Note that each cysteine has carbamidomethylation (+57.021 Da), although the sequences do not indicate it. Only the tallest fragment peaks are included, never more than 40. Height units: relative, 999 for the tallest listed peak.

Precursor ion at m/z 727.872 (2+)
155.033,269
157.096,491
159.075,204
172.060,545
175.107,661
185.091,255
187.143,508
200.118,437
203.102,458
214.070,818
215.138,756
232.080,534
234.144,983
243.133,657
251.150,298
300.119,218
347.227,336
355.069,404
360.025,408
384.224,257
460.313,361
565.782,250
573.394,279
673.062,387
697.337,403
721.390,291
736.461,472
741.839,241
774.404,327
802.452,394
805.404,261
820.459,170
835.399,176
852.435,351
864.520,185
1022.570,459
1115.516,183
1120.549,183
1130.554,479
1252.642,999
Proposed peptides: {"TTDDGTQYLLISK": 0.99}
Modifications: none; Molecular formula: C63H103N15O24; Explained intensity: 35%; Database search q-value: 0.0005; Source protein: DUF4861 domain-containing protein (Fjoh_3122, A5FF84); Protein positions: 240-252; Species: Flavobacterium johnsoniae; Measured neutral mass: 1453.729 Da; Order not fixed by the main ion series: G5-T6, S12-K13
Annotated peaks:
155.033,269 n/a
157.096,491 n/a
159.075,204 n/a
172.060,545 n/a
175.107,661 a2
185.091,255 b2-H2O
187.143,508 n/a
200.118,437 n/a
203.102,458 b2
214.070,818 n/a
215.138,756 n/a
232.080,534 n/a
234.144,983 y2
243.133,657 n/a
251.150,298 n/a
300.119,218 b3-H2O
347.227,336 y3
355.069,404 n/a
360.025,408 n/a
384.224,257 n/a
460.313,361 y4
565.782,250 n/a
573.394,279 y5
673.062,387 n/a
697.337,403 n/a
721.390,291 n/a
736.461,472 y6
741.839,241 n/a
774.404,327 n/a
802.452,394 n/a
805.404,261 n/a
820.459,170 n/a
835.399,176 n/a
852.435,351 n/a
864.520,185 y7
1022.570,459 y9
1115.516,183 n/a
1120.549,183 n/a
1130.554,479 n/a
1252.642,999 y11

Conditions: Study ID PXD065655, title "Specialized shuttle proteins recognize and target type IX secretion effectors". Derived from Flavobacterium johnsoniae. Sample conditions: strain: CJ1827 (streptomycin-resistant derivative of ATCC 17061); material: cell lysate; medium: Casitone Yeast Extract (CYE); extract: anti-GFP co-immunoprecipitation after DSSO cross-linking. Enzyme used for proteolysis: trypsin. Spectra were acquired on Q Exactive Plus. The software merged each recognised isotope cluster into one peak at charge 1.